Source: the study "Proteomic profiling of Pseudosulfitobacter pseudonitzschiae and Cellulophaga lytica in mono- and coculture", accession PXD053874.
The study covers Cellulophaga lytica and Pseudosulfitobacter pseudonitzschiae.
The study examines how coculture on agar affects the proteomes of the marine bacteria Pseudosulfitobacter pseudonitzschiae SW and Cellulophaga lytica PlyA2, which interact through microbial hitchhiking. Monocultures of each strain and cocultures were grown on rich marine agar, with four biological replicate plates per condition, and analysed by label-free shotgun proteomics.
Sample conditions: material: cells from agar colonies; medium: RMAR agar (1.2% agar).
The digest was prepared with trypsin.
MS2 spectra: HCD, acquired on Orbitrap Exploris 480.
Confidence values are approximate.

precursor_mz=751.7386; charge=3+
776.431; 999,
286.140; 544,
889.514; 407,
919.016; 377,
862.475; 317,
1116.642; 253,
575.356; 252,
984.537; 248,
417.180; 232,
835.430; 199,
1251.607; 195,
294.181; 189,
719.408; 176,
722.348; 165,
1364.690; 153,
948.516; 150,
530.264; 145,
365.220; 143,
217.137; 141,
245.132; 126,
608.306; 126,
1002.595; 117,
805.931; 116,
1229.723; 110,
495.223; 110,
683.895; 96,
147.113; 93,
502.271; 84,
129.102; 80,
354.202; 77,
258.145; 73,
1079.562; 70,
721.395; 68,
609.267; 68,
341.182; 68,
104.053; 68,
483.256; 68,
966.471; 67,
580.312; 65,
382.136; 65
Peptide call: GDIMLLEDHINLLGGSPLAFK - near certain
Theoretical neutral mass: 2252.1875 Da
Mass error: +2.9 ppm
Share of listed intensity explained: 83%
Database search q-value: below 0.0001
Protein: Purine nucleoside phosphorylase (Celly_0806, F0RCG1)
Residues: 123-143
Protein's organism: Cellulophaga lytica
Order taken from the database: G1-I3, E7-D8, G15-S16, P17-L18
Annotated peaks: M immonium = 104.053, y1-H2O+ = 129.102, y1+ = 147.113, int(IM-CO) = 217.137, int(IM) = 245.132, a3+ = 258.145, b3+ = 286.140, y2+ = 294.181, y3+ = 365.220, int(EDH) = 382.136, b4+ = 417.180, int(LEDH) = 495.223, a5+ = 502.271, b5+ = 530.264, y5+ = 575.356, y13++ = 683.895, y7+ = 719.408, y8+ = 776.431, y15++ = 805.931, y16++ = 862.475, y9+ = 889.514, y17++ = 919.016, y18++ = 984.537, y10+ = 1002.595, y11+ = 1116.642, y12+ = 1229.723, b11+ = 1251.607, b12+ = 1364.690